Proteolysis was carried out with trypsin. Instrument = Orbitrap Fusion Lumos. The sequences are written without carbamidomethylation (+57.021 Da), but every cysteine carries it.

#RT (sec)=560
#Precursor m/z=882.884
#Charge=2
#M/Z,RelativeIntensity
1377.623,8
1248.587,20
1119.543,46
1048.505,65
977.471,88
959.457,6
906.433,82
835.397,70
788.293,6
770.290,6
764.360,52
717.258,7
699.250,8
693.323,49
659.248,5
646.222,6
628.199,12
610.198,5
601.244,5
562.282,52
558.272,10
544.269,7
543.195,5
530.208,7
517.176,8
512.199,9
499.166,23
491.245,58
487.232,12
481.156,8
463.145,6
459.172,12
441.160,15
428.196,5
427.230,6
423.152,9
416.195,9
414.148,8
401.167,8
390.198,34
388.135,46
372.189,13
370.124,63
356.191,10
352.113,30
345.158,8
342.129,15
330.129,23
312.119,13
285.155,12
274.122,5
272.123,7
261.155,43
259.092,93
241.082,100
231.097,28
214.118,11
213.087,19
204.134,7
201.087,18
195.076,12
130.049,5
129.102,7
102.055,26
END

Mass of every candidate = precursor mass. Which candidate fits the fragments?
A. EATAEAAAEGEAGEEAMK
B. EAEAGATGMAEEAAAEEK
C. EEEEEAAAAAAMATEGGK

(C)

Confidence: 99%
Fragment annotation:
102.055: a1
129.102: y1-H2O
201.087: int EA
204.134: y2
214.118: int AAA
231.097: a2
241.082: b2-H2O
259.092: b2
261.155: y3
272.123: int EAA
274.122: int AAM
285.155: int AAAA
312.119: int EEA-H2O
330.129: int EEA
345.158: int AAAM
370.124: b3-H2O
372.189: y4-H2O
388.135: b3
390.198: y4
401.167: int EEAA
459.172: int EEEA
491.245: y5
499.166: b4-H2O
517.176: b4
544.269: y6-H2O
562.282: y6
646.222: b5
693.323: y7
699.250: b6-H2O
717.258: b6
764.360: y8
770.290: b7-H2O
788.293: b7
835.397: y9
906.433: y10
959.457: y11-H2O
977.471: y11
1048.505: y12
1119.543: y13
1248.587: y14
1377.623: y15